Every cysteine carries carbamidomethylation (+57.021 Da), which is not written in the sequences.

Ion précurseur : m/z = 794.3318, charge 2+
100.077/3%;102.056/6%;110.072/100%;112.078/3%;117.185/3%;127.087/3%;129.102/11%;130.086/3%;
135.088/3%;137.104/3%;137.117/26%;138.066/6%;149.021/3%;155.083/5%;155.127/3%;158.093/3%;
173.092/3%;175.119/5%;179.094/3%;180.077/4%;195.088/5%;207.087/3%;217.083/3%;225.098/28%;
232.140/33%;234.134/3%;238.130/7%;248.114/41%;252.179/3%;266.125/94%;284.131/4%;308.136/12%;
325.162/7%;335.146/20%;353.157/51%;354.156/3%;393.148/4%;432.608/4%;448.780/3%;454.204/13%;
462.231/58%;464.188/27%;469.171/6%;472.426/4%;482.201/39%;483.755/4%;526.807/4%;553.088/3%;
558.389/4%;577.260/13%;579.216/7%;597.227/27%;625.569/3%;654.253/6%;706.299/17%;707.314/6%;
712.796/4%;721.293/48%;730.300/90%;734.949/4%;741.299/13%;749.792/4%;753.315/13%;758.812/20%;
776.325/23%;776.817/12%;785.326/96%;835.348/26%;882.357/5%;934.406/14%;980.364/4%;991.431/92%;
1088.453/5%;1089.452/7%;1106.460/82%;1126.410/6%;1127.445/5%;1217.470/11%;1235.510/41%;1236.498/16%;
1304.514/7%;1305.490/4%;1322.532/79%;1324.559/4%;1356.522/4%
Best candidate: AGHSEN(+0.98)GVEEDTEGR
Probability: 99%
Competing matches: nothing close
Precursor error: +2.9 ppm
Intensity explained: 83%
Cleavages seen: 13 of 14
Stretches of unproven order: T12-E13
Ions assigned:
imm. E 102.056
imm. H 110.072
y1-NH3 158.093
y1 175.119
int. GH 195.088
int. HS-H2O 207.087
int. SE 217.083
int. HS 225.098
y2 232.140
a3 238.130
b3-H2O 248.114
b3 266.125
a4 325.162
b4-H2O 335.146
b4 353.157
a5 454.204
y4 462.231
b5-H2O 464.188
int. HSEN(+0.98) 469.171
b5 482.201
y5 577.260
b6-H2O 579.216
b6 597.227
b7 654.253
y6 706.299
y13-H2O^2 721.293
y13^2 730.300
b8 753.315
y14^2 758.812
prec-H2O^2 785.326
y7 835.348
b9 882.357
y8 934.406
y9 991.431
y10-H2O 1088.453
y10-H2O isotope 1089.452
y10 1106.460
y11 1235.510
y12-H2O 1304.514
y12 1322.532
b13 1356.522

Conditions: The specimen is from Homo sapiens. Recorded for this sample: material: formalin-fixed paraffin-embedded tumor tissue; clinical group: diffuse large B-cell lymphoma; mixed: patient tumor and super-SILAC cell line standard; extract: tryptic peptides, strong anion exchange fractionation. The digesting enzyme was trypsin. The data were collected using HCD fragmentation.